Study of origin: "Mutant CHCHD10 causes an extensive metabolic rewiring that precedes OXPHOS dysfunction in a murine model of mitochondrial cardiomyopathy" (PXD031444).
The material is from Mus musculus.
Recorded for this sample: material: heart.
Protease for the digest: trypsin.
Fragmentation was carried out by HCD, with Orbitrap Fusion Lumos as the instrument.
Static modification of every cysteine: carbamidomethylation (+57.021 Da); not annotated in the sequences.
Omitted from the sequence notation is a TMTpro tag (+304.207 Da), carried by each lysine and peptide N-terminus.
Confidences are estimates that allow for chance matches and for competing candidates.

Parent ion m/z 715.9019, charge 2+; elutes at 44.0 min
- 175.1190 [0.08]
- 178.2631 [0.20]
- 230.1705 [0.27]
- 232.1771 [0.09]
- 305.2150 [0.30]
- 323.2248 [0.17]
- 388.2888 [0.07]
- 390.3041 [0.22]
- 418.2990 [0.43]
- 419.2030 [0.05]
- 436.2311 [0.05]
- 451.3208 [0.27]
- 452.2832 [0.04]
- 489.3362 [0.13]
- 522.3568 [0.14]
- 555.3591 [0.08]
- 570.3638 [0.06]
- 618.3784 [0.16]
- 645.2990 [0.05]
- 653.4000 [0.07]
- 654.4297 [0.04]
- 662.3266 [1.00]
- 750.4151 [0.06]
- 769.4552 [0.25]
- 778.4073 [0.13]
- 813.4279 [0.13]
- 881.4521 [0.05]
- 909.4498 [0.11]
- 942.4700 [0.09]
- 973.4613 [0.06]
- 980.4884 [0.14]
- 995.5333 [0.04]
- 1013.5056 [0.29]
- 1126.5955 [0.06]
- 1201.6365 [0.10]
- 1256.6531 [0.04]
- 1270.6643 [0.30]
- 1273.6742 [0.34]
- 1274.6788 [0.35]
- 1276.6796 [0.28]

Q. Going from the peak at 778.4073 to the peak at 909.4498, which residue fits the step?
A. The gap amounts to 131.0425; the matching residue is methionine (M) at residue mass 131.0405.

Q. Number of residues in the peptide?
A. 7 residues long.

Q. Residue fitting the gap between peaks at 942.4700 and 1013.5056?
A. Taking the difference yields 71.0356, in agreement with alanine (A), residue mass 71.0371.

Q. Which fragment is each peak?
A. 305.2150 tag ion, 390.3041 a1, 418.2990 b1, 451.3208 y1, 489.3362 b2, 522.3568 y2, 618.3784 b3, 653.4000 y3, 750.4151 a4, 778.4073 b4, 813.4279 y4, 881.4521 a5, 909.4498 b5, 942.4700 y5, 980.4884 b6, 1013.5056 y6

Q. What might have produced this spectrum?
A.
- IAECMAK: 0.99
Probable co-eluting peptide: LHVDPENFR (2+), giving 175.1190 y1, 436.2311 y3, 555.3591 b2, 654.4297 b3, 662.3266 y5, 769.4552 b4, 1256.6531 b8